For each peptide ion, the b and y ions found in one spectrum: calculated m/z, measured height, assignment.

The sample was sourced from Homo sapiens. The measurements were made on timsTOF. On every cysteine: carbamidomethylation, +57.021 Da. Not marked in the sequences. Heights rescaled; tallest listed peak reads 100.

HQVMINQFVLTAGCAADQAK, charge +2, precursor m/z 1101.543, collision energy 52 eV
266.12	100	b2
365.19	86	b3
496.23	95	b4
820.36	30	y8
992.45	48	y10
1097.56	15	b9

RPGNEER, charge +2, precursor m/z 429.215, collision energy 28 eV
304.16	41	y2
311.18	66	b3
425.23	64	b4
554.27	31	b5
604.27	37	y5
683.31	69	b6
701.32	100	y6

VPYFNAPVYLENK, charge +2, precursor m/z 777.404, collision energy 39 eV
360.19	51	b3
390.20	100	y3
503.28	63	y4
621.30	49	b5
666.35	8	y5
692.34	47	b6
765.41	32	y6
789.39	34	b7
862.47	50	y7
888.46	27	b8
933.50	40	y8
1047.55	53	y9
1164.61	47	b10
1194.62	33	y10
1454.73	84	y12

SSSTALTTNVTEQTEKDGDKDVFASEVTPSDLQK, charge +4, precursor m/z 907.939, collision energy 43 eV
388.26	9	y3
503.28	100	y4
547.27	68	b6
648.32	32	b7
687.37	89	y6
788.41	44	y7
1016.53	43	y9
1103.56	19	y10
1104.54	34	y20^2
1174.59	26	y11
1263.60	24	b24^2
1283.61	60	y23^2
1321.66	28	y12